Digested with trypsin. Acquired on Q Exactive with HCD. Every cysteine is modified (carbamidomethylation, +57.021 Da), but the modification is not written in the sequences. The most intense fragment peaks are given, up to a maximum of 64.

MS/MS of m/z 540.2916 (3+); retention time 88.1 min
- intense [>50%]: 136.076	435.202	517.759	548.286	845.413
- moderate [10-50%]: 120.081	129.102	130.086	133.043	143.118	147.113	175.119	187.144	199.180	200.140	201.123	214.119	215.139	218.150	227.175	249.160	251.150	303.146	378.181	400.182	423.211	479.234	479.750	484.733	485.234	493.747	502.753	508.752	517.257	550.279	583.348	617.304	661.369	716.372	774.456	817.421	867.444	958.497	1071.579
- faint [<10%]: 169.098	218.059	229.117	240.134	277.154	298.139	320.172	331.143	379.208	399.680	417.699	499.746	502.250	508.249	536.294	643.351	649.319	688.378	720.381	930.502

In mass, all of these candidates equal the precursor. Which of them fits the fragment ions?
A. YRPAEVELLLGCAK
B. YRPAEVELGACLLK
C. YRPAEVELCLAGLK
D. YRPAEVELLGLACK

It's A: YRPAEVELLLGCAK. Totals of matched b and y ions: 16 for A, 11 for B, 10 for C and 14 for D.

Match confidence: 99%
Annotation:
- y1, 147.11
- y2, 218.15
- y3, 378.18
- y4, 435.20
- y5, 548.29
- y6, 661.37
- y7, 774.46
- b2, 320.17
- b5, 617.30
- b6, 716.37
- b7, 845.41
- b7^2, 423.21
- b8, 958.50
- b8^2, 479.75
- b9, 1071.58
- b9^2, 536.29
- y1-H2O, 129.10
- y1-NH3, 130.09
- y2-H2O, 200.14
- y2-NH3, 201.12
- b2-NH3, 303.15
- a6, 688.38
- a7, 817.42
- a8, 930.50
- int(PA), 169.10
- int(LL-CO), 199.18
- int(GC), 218.06
- int(LL), 227.18
- int(EV), 229.12
- int(PAE), 298.14
- int(LGC), 331.14
- Imm-C(cam), 133.04
- Imm-Y, 136.08